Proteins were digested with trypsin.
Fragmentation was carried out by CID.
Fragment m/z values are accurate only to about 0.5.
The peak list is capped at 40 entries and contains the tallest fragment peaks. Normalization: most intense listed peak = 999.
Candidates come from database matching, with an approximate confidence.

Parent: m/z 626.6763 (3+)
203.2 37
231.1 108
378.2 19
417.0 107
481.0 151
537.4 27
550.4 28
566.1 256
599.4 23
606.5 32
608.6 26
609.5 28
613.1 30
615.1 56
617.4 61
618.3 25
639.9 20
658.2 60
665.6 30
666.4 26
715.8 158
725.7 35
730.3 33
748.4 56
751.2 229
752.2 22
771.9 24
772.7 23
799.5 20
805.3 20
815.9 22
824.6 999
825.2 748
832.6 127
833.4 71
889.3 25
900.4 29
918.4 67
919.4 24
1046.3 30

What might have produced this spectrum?
TEFADALGLKPNSIFVR (confidence 0.99)

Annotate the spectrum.
* 231.1 = b(2)
* 378.2 = b(3)
* 417.0 = y(7)^2
* 481.0 = y(8)^2
* 537.4 = y(9)^2
* 566.1 = y(10)^2
* 715.8 = y(13)^2
* 730.3 = b(7)-H2O
* 748.4 = b(7)
* 751.2 = y(14)^2
* 805.3 = b(8)
* 824.6 = y(15)^2
* 832.6 = y(7)
* 833.4 = y(7) M+1
* 900.4 = b(9)-H2O
* 918.4 = b(9)
* 919.4 = b(9) M+1

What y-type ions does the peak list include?
y7, y8, y9, y10, y13, y14 and y15.

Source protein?
NAD(P)H oxidase (H2O2-forming) (A0A8W8I9Z0), residues 856 to 872; number of other genes with the same peptide: 1.

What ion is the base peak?
You are looking at y(15)^2 at m/z 824.6, which corresponds to the last 15 residues (FADALGLKPNSIFVR), charge 2+.